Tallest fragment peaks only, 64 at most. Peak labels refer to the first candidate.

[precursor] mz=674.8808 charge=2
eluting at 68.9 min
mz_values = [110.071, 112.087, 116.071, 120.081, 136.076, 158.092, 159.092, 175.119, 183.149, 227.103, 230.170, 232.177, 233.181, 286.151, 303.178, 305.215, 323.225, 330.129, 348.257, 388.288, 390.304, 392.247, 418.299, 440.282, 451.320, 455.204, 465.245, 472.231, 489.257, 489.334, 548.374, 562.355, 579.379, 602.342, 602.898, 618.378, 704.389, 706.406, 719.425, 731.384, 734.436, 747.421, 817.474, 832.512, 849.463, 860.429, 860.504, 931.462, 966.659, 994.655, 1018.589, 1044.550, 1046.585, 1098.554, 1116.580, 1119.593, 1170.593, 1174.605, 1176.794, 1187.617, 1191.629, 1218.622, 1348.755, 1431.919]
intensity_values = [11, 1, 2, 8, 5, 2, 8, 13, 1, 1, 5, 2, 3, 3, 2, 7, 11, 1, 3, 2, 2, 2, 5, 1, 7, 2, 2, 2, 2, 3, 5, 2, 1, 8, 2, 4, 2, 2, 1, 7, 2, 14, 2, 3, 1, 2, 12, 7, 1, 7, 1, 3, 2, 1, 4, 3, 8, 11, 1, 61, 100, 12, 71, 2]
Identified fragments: 112.087 R-NH3 immonium, 158.092 y1-NH3, 159.092 W immonium, 175.119 y1, 286.151 y2-NH3, 303.178 y2, 305.215 whole tag, 330.129 int(AEE), 390.304 a1, 418.299 b1, 472.231 y3-NH3, 489.257 y3, 489.334 b2, 602.342 y4, 618.378 b3, 719.425 a4, 731.384 y5, 747.421 b4, 832.512 a5, 860.429 y6, 860.504 b5, 931.462 y7, 1018.589 a6, 1046.585 b6, 1348.755 precursor
What it could be:
  [+304.2071]-LAEELWQR (secure)
Share of listed intensity explained: 38% | Bond coverage: 7 of 7 | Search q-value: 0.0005 | Measured neutral mass: 1347.747 Da | Peptide ends: one end was not made by the enzyme

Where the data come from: Sample from Rattus norvegicus. Conditions of this sample: material: hippocampus; time: aged (70 weeks old at start); tmt mix: ethanol gavage and water gavage rats; fraction: 1. Proteolysis was carried out with trypsin. The data come from Q Exactive HF.